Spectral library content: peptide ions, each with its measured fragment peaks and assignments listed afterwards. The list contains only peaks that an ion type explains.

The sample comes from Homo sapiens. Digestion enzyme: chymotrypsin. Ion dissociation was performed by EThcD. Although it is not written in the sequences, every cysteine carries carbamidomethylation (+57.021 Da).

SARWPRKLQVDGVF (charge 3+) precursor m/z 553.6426
755.933  1.00 "c13^2", 1328.722  0.93 "z11", 332.204  0.93 "c3", 742.916  0.58 "z12^2", 615.336  0.48 "c5",
1485.829  0.43 "z12+1", 1045.591  0.42 "z9", 677.887  0.42 "c11^2", 706.399  0.38 "c12^2", 778.434  0.35 "z13^2",
1556.866  0.29 "z13+1", 620.374  0.25 "c10^2", 1412.795  0.21 "c12 iso1", 771.437  0.20 "c6", 1354.768  0.17 "c11",
889.489  0.15 "z8", 1411.788  0.14 "c12", 1510.857  0.14 "c13", 1344.742  0.12 "y11", 1484.822  0.07 "z12",
750.925  0.06 "y12^2", 1555.857  0.05 "z13", 1353.758  0.04 "c11-1", 1158.665  0.03 "y10", 905.508  0.03 "y8"
Confidence: very high, 99%

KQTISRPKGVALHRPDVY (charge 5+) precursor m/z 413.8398
575.351  1.00 "c5", 274.187  0.82 "c2", 478.804  0.76 "c8^2", 598.671  0.68 "z16^3 iso1", 488.319  0.62 "c4",
497.949  0.61 "z13^3", 598.337  0.54 "z16^3", 601.690  0.51 "c16^3 iso1", 619.842  0.44 "z11^2", 633.312  0.43 "z5",
526.959  0.41 "z14^3", 556.849  0.41 "c10^2", 478.629  0.39 "c13^3", 375.235  0.35 "c3", 601.355  0.35 "c16^3",
477.750  0.28 "z8^2", 564.654  0.27 "z15^3", 555.794  0.27 "z10^2", 641.023  0.24 "z17^3", 592.367  0.21 "c11^2",
563.347  0.17 "c15^3 iso1", 717.941  0.16 "c13^2 iso1", 450.241  0.16 "y7^2", 955.497  0.15 "z8+1", 746.419  0.15 "z13^2",
563.012  0.15 "c15^3", 1111.588  0.15 "z10+1", 897.000  0.11 "z16^2", 883.454  0.10 "z7", 717.438  0.10 "c13^2",
828.505  0.10 "c7", 1239.683  0.10 "z11+1", 954.490  0.09 "z8"
Confidence: very high, 99%

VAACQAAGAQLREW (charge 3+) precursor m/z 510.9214
945.455  1.00 "c10", 587.306  0.77 "z4", 672.345  0.73 "c13^2", 817.397  0.51 "c9", 607.824  0.50 "c12^2",
985.495  0.45 "z9", 715.364  0.44 "z5", 547.265  0.35 "c5", 786.401  0.33 "z6", 708.333  0.28 "z13^2",
1113.554  0.27 "z10", 1058.538  0.24 "c11", 1129.573  0.23 "y10", 419.207  0.21 "c4", 689.339  0.19 "c7",
603.324  0.18 "y4", 859.446  0.18 "y7", 490.241  0.15 "y3", 618.303  0.15 "c6", 1416.664  0.14 "z13+1",
731.383  0.14 "y5", 843.422  0.14 "z7", 474.221  0.13 "z3", 1214.641  0.13 "c12", 599.312  0.12 "b12^2",
1343.689  0.08 "c13", 663.835  0.08 "b13^2"
Confidence: very high, 99%